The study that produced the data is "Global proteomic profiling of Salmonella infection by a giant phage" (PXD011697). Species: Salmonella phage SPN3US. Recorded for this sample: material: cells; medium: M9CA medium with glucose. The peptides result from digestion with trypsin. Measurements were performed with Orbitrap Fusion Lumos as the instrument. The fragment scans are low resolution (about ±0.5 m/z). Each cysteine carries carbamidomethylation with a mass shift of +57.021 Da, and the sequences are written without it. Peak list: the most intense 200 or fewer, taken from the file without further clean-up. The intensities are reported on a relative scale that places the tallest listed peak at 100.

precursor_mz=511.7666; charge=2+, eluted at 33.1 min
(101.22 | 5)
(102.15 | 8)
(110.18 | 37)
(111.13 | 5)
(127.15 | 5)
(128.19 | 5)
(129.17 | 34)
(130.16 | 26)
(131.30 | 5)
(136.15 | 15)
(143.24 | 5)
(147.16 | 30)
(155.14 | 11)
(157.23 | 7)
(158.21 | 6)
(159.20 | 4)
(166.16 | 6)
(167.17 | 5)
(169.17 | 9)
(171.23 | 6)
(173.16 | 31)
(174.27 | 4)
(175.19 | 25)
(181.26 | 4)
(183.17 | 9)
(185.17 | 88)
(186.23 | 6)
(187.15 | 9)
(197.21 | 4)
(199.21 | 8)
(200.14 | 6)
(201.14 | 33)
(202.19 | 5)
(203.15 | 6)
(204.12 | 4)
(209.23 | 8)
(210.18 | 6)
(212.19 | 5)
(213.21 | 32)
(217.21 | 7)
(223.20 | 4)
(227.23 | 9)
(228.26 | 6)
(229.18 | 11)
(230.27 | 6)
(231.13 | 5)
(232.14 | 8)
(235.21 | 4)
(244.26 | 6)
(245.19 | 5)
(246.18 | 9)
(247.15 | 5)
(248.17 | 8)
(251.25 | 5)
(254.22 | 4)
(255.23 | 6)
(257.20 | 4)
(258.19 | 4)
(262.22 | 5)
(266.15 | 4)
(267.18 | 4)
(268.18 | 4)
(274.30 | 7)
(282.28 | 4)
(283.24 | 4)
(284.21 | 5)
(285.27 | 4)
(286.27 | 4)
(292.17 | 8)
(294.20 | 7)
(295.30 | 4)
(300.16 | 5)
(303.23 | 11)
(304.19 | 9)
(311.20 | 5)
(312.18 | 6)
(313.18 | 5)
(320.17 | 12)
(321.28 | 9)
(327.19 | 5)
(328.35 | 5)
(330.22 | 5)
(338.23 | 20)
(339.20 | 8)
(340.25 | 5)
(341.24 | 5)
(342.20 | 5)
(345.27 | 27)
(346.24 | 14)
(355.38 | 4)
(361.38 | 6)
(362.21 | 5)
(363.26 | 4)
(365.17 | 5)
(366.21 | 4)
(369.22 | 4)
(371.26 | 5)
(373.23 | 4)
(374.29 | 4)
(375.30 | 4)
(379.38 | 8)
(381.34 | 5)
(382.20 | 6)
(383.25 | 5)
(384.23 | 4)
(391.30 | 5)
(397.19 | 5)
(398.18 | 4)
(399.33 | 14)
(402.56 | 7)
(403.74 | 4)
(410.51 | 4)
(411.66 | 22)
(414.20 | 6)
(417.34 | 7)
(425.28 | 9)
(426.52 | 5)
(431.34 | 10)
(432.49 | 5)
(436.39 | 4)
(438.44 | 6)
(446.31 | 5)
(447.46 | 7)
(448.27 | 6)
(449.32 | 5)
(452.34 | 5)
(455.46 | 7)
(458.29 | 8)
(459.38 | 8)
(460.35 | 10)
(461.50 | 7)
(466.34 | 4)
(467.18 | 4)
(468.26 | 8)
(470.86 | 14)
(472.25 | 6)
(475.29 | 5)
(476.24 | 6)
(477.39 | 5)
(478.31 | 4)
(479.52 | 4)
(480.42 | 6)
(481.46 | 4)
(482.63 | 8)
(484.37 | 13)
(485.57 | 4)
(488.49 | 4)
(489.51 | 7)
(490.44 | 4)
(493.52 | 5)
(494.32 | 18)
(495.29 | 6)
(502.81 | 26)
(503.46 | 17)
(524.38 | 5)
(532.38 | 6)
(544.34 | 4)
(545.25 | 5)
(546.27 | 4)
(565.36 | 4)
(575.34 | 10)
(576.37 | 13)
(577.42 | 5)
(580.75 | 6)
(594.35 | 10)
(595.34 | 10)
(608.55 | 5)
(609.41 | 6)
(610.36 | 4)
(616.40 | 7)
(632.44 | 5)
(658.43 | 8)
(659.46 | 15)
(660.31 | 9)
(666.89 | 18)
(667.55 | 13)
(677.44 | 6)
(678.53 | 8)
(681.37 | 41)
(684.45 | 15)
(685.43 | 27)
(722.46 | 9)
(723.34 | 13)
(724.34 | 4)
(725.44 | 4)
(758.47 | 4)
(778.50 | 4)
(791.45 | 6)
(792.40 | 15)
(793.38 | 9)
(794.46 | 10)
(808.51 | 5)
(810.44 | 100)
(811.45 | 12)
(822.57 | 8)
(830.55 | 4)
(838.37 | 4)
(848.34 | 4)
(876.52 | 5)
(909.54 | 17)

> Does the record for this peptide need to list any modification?
Nope.

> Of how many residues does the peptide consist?
Number of residues: 9.

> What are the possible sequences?
LVESYQAGR (prob. 0.99)

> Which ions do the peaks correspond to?
y(1)	175.19
y(3)	303.23
y(4)	431.34
y(5)	594.35
y(6)	681.37
y(7)	810.44
y(8)	909.54
b(2)	213.21
b(7)	791.45
y(7)-H2O	792.40
a(2)	185.17
prec-H2O++	502.81
imm. Y	136.15
y(7) iso1	811.45